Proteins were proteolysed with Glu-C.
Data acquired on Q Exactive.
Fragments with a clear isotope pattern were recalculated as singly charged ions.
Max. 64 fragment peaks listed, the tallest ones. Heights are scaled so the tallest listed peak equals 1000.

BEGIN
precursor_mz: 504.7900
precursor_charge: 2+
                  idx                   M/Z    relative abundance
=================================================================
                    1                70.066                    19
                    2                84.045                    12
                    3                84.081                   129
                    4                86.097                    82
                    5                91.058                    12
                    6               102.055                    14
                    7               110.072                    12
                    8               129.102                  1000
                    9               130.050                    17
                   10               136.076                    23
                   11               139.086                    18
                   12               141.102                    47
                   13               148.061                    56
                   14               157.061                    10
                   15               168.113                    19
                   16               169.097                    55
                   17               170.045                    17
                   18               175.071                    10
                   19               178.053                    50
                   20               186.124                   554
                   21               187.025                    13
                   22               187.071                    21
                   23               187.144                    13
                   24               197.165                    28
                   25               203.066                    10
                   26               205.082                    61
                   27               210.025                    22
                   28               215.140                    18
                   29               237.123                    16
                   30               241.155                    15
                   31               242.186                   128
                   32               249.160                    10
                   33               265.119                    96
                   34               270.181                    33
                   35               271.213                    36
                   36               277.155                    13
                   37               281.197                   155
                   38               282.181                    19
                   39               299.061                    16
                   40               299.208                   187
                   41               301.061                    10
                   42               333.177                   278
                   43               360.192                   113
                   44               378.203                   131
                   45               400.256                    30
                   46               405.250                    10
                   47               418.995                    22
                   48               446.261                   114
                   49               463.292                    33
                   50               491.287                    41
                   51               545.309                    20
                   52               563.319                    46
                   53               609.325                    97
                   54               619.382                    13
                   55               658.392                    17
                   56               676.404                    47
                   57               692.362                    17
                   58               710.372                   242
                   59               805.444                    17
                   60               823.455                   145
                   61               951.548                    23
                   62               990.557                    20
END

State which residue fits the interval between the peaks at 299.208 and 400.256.
The step is 101.048; threonine (T) has residue mass 101.048 and matches it.

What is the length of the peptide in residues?
It contains 9 residues.

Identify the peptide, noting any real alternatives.
GKITYLKGE
Match probability: 99%

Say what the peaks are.
84.045 -> Imm-E-18, 84.081 -> Imm-K-17, 86.097 -> Imm-L/I, 102.055 -> Imm-E, 130.050 -> y1-18, 136.076 -> Imm-Y, 148.061 -> y1, 168.113 -> b2-18, 169.097 -> b2-17, 186.124 -> b2, 187.071 -> y2-18, 187.144 -> internal IT-28, 205.082 -> y2, 215.140 -> internal IT, 237.123 -> internal TY-28, 242.186 -> internal KI, 249.160 -> internal YL-28, 265.119 -> internal TY, 271.213 -> a3, 277.155 -> internal YL, 281.197 -> b3-18, 282.181 -> b3-17, 299.208 -> b3, 333.177 -> y3, 360.192 -> internal ITY-18, 378.203 -> internal ITY, 400.256 -> b4, 405.250 -> internal YLK, 446.261 -> y4, 491.287 -> internal ITYL, 545.309 -> b5-18, 563.319 -> b5, 609.325 -> y5, 658.392 -> b6-18, 676.404 -> b6, 692.362 -> y6-18, 710.372 -> y6, 805.444 -> y7-18, 823.455 -> y7, 951.548 -> y8

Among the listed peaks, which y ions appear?
y1, y2, y3, y4, y5, y6, y7 and y8.